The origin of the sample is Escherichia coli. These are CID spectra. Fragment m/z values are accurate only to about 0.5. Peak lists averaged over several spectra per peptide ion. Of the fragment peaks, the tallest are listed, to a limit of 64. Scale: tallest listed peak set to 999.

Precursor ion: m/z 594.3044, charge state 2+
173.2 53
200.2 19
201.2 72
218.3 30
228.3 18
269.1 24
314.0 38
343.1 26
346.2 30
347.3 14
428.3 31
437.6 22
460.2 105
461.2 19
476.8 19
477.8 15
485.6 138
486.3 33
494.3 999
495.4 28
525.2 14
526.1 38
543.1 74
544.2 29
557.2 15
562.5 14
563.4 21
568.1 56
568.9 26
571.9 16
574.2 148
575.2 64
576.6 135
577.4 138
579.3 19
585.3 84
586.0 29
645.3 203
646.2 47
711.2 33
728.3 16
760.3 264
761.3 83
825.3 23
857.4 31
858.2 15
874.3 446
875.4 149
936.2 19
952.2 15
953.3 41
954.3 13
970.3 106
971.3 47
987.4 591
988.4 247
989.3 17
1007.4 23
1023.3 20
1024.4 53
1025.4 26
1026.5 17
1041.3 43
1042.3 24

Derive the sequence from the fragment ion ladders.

Precursor m/z 594.3044 at 2+ works out to 1186.594 Da neutral mass.

With water plus a proton (19.018) as the starting point, the y ladder from the C-terminus reads:
y(n) 346.2: +327.2 = an unread stretch
y(n) 460.2: +114.0 = N
y(n) 574.2: +114.0 = N
y(n) 645.3: +71.1 = A
y(n) 760.3: +115.0 = D
y(n) 874.3: +114.0 = N
y(n) 987.4: +113.1 = L/I
Between the last y ion and the whole peptide (MH+): 200.2 = tentatively A + E, or C + P, or L/I + S, or T + V, order unknown

Beginning at a proton (1.007), read the b ions from the N-terminus:
b(n) 428.3: +427.3 = an unread stretch
b(n) 543.1: +114.8 = D
b(n) 728.3: +185.2 = tentatively A + N, or G + K/Q, order unknown
b(n) 970.3: +242.0 = tentatively E + L/I, or K/Q + N, order unknown
b(n) 1041.3: +71.0 = A
What is left from the last b ion to MH+ less water: 128.3 = K/Q

Across the two ladders, b 970.3 to the complement of y 346.2: 127.9 = K/Q

Together the steps give <gap 200.2>LNDANN(K/Q)A(K/Q), with each open stretch written as its mass. L is written for L/I.

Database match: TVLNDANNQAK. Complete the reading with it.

- TV: calculated 200.116, observed 200.2
The whole peptide comes to 1186.594 Da, against 1186.594 measured.

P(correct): 99%
Ions assigned: 346.2 -> y3, 428.3 -> b4, 437.6 -> y8++, 460.2 -> y4, 461.2 -> y4 13C, 494.3 -> y9++, 525.2 -> b5-H2O, 526.1 -> b5-NH3, 543.1 -> b5, 544.2 -> b5 13C, 574.2 -> y5, 575.2 -> y5 13C, 585.3 -> prec-H2O++, 645.3 -> y6, 646.2 -> y6 13C, 711.2 -> b7-NH3, 728.3 -> b7, 760.3 -> y7, 761.3 -> y7 13C, 825.3 -> b8-NH3, 874.3 -> y8, 875.4 -> y8 13C, 953.3 -> b9-NH3, 954.3 -> b9-NH3 13C, 970.3 -> b9, 971.3 -> b9 13C, 987.4 -> y9, 988.4 -> y9 13C, 1024.4 -> b10-NH3, 1025.4 -> b10-NH3 13C, 1041.3 -> b10, 1042.3 -> b10 13C